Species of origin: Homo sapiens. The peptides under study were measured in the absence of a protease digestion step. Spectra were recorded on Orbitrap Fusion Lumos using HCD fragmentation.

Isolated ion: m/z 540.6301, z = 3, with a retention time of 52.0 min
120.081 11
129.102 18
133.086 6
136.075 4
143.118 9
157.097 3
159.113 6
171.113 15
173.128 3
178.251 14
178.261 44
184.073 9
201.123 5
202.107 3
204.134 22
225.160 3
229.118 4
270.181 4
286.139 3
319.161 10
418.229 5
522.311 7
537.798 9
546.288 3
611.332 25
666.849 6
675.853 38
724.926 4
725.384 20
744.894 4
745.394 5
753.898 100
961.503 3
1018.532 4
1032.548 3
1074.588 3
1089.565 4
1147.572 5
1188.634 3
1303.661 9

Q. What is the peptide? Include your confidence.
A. IGVEFATRSIQVDGK (99%)

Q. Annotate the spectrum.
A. {"753.898": "y14++", "675.853": "y12++", "611.332": "y11++", "204.134": "y2+", "725.384": "y13++", "129.102": "y1-H2O+", "171.113": "b2+", "120.081": "imm(F)", "319.161": "y3+", "143.118": "a2+", "537.798": "b10++", "666.849": "y12-H2O++", "201.123": "SI internal", "418.229": "y4+", "745.394": "y14-H2O++ iso1", "744.894": "y14-H2O++", "229.118": "VE internal", "270.181": "b3+", "286.139": "GVE internal", "961.503": "b9+", "1074.588": "b10+", "157.097": "GV internal", "173.128": "SI-CO internal", "546.288": "b5+"}